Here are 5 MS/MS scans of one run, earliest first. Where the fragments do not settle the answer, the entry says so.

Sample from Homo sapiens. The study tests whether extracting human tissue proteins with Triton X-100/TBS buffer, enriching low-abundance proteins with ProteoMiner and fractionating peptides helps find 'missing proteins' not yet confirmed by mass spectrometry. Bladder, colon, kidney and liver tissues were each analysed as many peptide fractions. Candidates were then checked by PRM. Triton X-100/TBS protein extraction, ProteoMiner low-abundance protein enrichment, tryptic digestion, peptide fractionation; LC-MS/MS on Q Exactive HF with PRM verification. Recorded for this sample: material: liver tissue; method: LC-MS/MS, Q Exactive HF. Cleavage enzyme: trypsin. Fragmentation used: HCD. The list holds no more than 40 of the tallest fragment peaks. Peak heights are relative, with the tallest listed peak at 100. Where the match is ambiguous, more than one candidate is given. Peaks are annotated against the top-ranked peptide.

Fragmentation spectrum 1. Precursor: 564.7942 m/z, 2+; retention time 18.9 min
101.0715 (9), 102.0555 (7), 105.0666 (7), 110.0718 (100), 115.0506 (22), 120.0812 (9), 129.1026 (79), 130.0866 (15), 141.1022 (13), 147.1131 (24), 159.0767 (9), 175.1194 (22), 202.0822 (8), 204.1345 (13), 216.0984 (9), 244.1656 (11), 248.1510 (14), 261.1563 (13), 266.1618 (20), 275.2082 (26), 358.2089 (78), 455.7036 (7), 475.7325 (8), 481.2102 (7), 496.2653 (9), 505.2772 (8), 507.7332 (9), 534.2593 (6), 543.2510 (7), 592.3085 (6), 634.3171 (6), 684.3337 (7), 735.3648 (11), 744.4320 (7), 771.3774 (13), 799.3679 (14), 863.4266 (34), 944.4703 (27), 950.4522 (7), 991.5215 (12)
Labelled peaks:
147.1131: y1
204.1345: y2
261.1563: y3
358.2089: y4
505.2772: y5
592.3085: y6
863.4266: y9
991.5215: y10
496.2653: y10^2+
266.1618: b2
771.3774: b7
129.1026: y1-18
130.0866: y1-17
248.1510: b2-18
115.0506: int. GG
110.0718: Imm-H
120.0812: Imm-F
Potential peptides:
* HKGDVSFPGGK [99%]
Matched intensity: 66%

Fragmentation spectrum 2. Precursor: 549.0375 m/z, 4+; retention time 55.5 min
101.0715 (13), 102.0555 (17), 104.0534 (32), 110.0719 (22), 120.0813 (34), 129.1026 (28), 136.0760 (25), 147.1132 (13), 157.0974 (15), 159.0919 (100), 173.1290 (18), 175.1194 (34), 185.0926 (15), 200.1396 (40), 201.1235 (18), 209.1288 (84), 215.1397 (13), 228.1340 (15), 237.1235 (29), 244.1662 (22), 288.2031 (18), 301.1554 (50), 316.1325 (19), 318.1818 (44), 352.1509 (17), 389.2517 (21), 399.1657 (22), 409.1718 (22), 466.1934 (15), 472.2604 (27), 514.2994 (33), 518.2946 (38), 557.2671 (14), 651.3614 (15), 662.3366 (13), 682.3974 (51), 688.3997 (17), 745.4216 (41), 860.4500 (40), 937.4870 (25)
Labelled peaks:
175.1194: y1
288.2031: y2
209.1288: y3^2+
514.2994: y4
651.3614: y5
937.4870: y8
662.3366: y12^2+
228.1340: b2
557.2671: b5
200.1396: a2
101.0715: Imm-Q
102.0555: Imm-E
110.0719: Imm-H
Potential peptides:
* NISNQLSIGTDISAQHPELR [90%]
Matched intensity: 30%

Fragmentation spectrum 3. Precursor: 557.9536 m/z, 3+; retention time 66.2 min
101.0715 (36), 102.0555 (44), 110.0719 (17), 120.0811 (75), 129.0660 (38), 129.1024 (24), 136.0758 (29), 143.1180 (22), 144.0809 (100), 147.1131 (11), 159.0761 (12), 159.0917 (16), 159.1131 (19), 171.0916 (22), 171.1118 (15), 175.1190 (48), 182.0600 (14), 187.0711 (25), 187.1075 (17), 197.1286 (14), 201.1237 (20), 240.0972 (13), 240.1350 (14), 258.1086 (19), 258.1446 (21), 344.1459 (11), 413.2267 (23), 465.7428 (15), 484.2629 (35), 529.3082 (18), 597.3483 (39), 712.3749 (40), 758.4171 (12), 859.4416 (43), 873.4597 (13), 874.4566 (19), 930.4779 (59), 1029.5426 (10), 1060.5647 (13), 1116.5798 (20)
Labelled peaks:
175.1190: y1
413.2267: y3
484.2629: y4
597.3483: y5
712.3749: y6
859.4416: y7
930.4779: y8
465.7428: y8^2+
1029.5426: y9
1116.5798: y10
129.0660: b2
258.1086: b3
240.0972: b3-18
101.0715: a2
143.1180: int. GL-28
159.0761: int. GQ[+0.9840]-28
159.1131: int. SV-28
171.1118: int. GL
187.0711: int. GQ[+0.9840]
187.1075: int. SV
201.1237: int. LS
240.1350: int. GLS-18
258.1446: int. GLS
110.0719: Imm-H
120.0811: Imm-F
Potential peptides:
* AGQ[+0.9840]QGLSVAFDLATHR [95%]
Matched intensity: 66%

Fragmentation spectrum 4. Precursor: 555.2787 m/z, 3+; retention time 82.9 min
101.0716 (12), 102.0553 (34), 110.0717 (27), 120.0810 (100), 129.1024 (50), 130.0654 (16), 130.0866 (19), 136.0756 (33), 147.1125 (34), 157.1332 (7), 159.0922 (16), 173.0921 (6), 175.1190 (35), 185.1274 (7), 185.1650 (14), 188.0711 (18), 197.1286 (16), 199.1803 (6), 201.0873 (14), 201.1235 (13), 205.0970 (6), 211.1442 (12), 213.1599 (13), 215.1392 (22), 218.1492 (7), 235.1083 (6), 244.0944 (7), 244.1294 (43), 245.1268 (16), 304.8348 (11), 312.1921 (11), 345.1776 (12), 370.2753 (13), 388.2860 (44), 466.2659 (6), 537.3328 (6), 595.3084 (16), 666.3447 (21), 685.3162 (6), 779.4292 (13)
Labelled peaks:
147.1125: y1
218.1492: y2
466.2659: y4
595.3084: y5
666.3447: y6
779.4292: y7
244.0944: b2
685.3162: b6
129.1024: y1-18
130.0866: y1-17
201.1235: y2-17
101.0716: Imm-Q
102.0553: Imm-E
120.0810: Imm-F
Potential peptides:
* N[+0.9840]QEQLAAELAEFTAK [55%]
* NQ[+0.9840]EQLAAELAEFTAK [40%]
Positional isomers that this scan does not fully resolve.

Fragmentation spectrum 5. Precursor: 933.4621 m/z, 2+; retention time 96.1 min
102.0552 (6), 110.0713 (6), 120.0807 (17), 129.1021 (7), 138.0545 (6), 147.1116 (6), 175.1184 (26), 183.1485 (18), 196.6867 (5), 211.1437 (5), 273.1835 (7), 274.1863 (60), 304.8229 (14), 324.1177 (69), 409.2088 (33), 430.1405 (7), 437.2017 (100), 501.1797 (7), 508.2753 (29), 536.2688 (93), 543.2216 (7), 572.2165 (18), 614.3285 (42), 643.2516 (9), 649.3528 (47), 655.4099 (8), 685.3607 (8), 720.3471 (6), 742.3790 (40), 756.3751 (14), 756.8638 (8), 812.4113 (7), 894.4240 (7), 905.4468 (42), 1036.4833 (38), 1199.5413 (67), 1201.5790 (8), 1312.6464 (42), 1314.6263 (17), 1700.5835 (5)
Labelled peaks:
175.1184: y1
274.1863: y2
614.3285: y5
685.3607: y6
742.3790: y7
905.4468: y8
1036.4833: y9
1199.5413: y10
1312.6464: y11
324.1177: b3-18
437.2017: b4-18
536.2688: b5-18
649.3528: b6-18
812.4113: b7-18
102.0552: a1
183.1485: int. PL-28
211.1437: int. PL
Potential peptides:
* Q[+0.9840]DPLVLYMYGAPQDVR [99%]
Matched intensity: 74%